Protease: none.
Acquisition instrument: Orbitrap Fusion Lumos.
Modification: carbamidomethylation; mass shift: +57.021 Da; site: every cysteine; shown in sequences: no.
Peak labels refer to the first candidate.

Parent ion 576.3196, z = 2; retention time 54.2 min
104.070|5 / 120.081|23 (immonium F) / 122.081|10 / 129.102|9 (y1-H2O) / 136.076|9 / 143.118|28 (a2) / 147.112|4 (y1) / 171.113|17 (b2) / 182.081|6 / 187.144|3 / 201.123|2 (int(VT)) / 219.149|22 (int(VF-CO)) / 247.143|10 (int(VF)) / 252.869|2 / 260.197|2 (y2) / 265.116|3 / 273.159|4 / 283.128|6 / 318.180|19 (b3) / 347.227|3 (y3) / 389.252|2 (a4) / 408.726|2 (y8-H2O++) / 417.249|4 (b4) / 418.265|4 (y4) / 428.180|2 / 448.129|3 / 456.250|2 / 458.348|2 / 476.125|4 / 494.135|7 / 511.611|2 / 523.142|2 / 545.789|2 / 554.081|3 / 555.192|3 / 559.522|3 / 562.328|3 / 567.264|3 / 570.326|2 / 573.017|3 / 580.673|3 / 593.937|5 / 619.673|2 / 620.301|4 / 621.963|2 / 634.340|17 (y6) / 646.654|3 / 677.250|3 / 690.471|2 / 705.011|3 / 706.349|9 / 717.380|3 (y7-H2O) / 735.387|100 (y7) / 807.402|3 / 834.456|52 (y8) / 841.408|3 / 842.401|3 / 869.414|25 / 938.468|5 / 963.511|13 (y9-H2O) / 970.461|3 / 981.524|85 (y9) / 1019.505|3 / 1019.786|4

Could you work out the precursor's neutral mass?
By the relation M = (m/z − 1.00728) × 2, M is 1150.625 Da.

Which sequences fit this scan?
* AVFVTSEASLK - very strong, 99%

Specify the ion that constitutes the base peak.
m/z 735.387: y7, the last 7 residues (TSEASLK), charge 1+.